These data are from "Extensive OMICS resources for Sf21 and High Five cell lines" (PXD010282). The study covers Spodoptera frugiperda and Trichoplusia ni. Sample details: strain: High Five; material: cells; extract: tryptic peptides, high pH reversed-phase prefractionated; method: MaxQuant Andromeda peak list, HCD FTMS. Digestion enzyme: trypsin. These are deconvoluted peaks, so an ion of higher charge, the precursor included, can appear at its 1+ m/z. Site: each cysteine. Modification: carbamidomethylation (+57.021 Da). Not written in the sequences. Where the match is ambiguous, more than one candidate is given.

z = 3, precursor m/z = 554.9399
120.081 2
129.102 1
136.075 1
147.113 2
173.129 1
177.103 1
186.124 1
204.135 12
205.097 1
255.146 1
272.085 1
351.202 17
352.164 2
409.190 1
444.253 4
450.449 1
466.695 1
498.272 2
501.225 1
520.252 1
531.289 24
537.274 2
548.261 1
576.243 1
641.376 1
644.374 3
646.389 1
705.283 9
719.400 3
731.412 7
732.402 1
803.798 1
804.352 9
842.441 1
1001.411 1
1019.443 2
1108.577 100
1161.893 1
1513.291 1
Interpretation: STSHYEVQSLSATPR (0.99)
Mods: none
Formula: C70H111N21O26
Error: -1.8 ppm
Intensity explained: 28%
Bond coverage: 7 of 14
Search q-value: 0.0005
Residues whose order the peaks leave open: S1-Y5, A12-R15
Ion assignments: 444.253 [y4]; 531.289 [y5 +S]; 644.374 [y6 +L]; 731.412 [y7 +S]; 576.243 [b5]; 705.283 [b6 +E]; 804.352 [b7 +V]; 1019.443 [b9 +QS]; 255.146 [y2-NH3]; 842.441 [y8-NH3]; 501.225 [b9-H2O 2+]; 136.075 [immonium Y]